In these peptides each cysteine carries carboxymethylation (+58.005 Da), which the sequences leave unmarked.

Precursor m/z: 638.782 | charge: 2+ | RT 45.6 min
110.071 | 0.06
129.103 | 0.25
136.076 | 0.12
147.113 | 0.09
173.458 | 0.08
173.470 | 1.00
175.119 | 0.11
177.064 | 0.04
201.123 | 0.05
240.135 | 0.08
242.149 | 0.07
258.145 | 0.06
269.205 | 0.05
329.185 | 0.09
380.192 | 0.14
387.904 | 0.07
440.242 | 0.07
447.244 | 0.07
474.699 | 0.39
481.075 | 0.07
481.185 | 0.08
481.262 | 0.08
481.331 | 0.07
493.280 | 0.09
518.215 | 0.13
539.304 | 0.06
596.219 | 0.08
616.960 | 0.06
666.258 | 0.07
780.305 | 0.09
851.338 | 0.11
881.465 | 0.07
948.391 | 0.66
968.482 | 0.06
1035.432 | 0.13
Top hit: AGLSPANCQSDR - 0.99
Modifications: only the fixed ones
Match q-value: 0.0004
Protein match: Ribosome biogenesis protein BMS1 homolog (BMS1, Q14692)
Location: 549-560
Peak identities: 175.119: y1, 240.135: int GLS-H2O, 242.149: b3, 258.145: int GLS, 329.185: b4, 474.699: y8^2, 518.215: y9^2, 666.258: y5, 780.305: y6, 851.338: y7, 948.391: y8, 1035.432: y9

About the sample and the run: The biological source of the sample is Homo sapiens. Experimental condition: material: immortalized podocytes, streptavidin pulldown; treatment: BioID bait Cdc42; genotype: wild type. Protease for the digest: trypsin. Run on Orbitrap Fusion.